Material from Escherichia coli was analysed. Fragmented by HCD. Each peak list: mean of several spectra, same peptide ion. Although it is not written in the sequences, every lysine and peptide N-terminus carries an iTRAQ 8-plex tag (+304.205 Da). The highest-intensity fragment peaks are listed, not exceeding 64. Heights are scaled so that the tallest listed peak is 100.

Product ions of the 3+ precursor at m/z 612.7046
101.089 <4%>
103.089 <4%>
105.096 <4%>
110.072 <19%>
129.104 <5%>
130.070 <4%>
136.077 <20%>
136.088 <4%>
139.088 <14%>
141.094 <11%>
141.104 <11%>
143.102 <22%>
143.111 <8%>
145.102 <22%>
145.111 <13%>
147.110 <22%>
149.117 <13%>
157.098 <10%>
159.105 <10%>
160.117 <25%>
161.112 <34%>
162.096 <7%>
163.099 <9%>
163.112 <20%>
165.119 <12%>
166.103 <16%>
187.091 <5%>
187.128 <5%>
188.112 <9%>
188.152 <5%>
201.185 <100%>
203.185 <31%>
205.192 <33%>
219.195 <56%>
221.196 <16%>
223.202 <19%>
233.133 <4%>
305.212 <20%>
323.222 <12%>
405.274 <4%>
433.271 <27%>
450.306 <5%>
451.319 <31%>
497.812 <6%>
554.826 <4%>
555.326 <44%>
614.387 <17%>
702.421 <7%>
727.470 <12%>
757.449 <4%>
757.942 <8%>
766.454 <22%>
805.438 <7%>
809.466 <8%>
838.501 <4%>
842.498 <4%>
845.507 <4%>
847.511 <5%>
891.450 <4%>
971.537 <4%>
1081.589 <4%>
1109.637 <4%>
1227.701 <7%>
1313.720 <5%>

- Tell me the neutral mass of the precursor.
  1835.092 Da = 3 × (m/z − 1.00728).

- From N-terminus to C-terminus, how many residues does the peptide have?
  Peptide length = 7 residues.

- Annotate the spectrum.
  y1 +K at 451.319, y2 +Y at 614.387, y3 +L at 727.470, y4 +D at 842.498, y5 +E at 971.537, y6 2+ +K at 702.421, b1 +Q at 433.271, b3 2+ +KE at 497.812, b4 +D at 1109.637, b4 2+ at 555.326, a1 at 405.274, immonium Y at 136.077, whole tag at 305.212

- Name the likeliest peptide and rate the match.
  QKEDLYK (prob. 0.99)

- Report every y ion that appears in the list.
  y1, y2, y3, y4, y5 and y6.

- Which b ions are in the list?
  b1, b3 and b4.

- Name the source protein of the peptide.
  Uncharacterized protein YfgD (yfgD, P76569), residues 63 to 69.

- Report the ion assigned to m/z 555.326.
  At m/z 555.326: b4 2+, corresponding to the first 4 residues (QKED), charge 2+.